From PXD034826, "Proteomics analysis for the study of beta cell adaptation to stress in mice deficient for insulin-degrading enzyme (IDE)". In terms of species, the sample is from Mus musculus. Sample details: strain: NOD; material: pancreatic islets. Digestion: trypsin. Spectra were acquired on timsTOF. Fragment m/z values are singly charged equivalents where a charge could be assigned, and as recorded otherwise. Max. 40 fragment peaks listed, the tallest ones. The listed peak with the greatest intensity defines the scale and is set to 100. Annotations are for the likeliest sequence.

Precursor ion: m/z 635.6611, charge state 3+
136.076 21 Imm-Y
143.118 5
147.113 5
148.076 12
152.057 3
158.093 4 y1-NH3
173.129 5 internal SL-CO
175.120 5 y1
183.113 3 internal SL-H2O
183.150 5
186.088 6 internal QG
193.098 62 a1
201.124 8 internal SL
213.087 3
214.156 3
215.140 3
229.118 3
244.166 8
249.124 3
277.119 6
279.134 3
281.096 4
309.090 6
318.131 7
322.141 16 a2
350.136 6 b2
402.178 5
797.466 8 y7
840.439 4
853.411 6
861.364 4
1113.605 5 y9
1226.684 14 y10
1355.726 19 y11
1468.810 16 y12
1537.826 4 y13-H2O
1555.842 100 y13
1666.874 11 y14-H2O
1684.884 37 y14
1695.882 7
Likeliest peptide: [Carbamidomethyl]-YESLELC[Carbamidomethyl]RPVLQQGR
Probability: 80%
Next best: YE[Carbamidomethyl]SLELC[Carbamidomethyl]RPVLQQGR (5%)
Measured neutral mass: 1903.961 Da